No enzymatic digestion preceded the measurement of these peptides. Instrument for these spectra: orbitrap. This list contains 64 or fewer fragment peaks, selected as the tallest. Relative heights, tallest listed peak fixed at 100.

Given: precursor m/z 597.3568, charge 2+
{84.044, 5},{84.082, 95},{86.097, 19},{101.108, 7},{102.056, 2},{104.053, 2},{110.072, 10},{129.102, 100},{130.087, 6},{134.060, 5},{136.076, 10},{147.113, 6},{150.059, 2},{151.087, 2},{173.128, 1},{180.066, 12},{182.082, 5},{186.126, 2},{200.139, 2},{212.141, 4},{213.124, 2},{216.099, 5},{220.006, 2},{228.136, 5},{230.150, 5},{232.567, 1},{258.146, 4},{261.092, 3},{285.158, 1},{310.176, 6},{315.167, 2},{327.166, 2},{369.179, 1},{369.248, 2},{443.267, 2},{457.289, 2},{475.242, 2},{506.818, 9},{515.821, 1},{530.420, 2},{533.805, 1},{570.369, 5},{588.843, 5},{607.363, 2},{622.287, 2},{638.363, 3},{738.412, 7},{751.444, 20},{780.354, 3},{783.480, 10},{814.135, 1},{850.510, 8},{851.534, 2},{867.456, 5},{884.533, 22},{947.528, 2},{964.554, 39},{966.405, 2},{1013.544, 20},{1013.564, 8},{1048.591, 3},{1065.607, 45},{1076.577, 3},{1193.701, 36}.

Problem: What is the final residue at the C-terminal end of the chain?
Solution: Tyrosine, symbol Y.

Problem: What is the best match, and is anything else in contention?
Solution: KTNVIRTAKY [secure]

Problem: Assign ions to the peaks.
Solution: 84.08 [immonium K-NH3] | 1065.61 [y9] | 964.55 [y8] | 1193.70 [parent] | 884.53 [b8] | 751.44 [y6] | 86.10 [immonium L/I] | 136.08 [immonium Y] | 506.82 [b9(2+)] | 850.51 [y7] | 101.11 [a1] | 310.18 [y2] | 230.15 [b2] | 182.08 [y1] | 588.84 [parent-NH3(2+)] | 212.14 [b2-H2O] | 1048.59 [y9-NH3] | 638.36 [y5] | 947.53 [y8-NH3] | 443.27 [b4] | 457.29 [int. RTAK] | 327.17 [b3-NH3] | 213.12 [b2-NH3] | 315.17 [int. TNV]

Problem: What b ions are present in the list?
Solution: b2, b4, b8 and b9.

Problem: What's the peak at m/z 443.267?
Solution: The ion observed at m/z 443.267 is b4. It represents the first 4 residues (KTNV), charge 1+.